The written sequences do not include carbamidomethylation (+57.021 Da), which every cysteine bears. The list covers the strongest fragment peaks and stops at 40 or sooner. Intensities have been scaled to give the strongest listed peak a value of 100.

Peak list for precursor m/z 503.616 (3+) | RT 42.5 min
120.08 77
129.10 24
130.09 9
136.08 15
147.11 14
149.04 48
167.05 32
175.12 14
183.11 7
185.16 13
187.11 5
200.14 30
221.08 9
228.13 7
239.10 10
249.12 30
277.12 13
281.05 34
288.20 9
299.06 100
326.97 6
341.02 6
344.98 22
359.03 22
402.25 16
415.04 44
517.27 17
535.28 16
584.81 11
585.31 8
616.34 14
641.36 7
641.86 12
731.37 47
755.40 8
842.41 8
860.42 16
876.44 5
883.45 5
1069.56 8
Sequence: NLLVSVQHRWEK
Confidence: 0.90
Alternative assignments: none in contention
Explained intensity: 19%
Cleavages seen: 6 of 11
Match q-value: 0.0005
Order taken from the database: N1-L2, S5-V6, H8-E11
Assignments:
120.08 77 unknown
129.10 24 y1-H2O
130.09 9 y1-NH3
136.08 15 unknown
147.11 14 y1
149.04 48 unknown
167.05 32 unknown
175.12 14 unknown
183.11 7 unknown
185.16 13 unknown
187.11 5 unknown
200.14 30 a2
221.08 9 unknown
228.13 7 b2
239.10 10 unknown
249.12 30 unknown
277.12 13 unknown
281.05 34 unknown
288.20 9 unknown
299.06 100 unknown
326.97 6 unknown
341.02 6 unknown
344.98 22 unknown
359.03 22 unknown
402.25 16 unknown
415.04 44 unknown
517.27 17 unknown
535.28 16 y8++
584.81 11 y9++
585.31 8 unknown
616.34 14 unknown
641.36 7 y10++
641.86 12 y10++ 13C
731.37 47 unknown
755.40 8 y5
842.41 8 unknown
860.42 16 unknown
876.44 5 unknown
883.45 5 y6
1069.56 8 y8

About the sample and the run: Proteins were digested with trypsin. Tandem mass spectra were obtained on Q Exactive HF.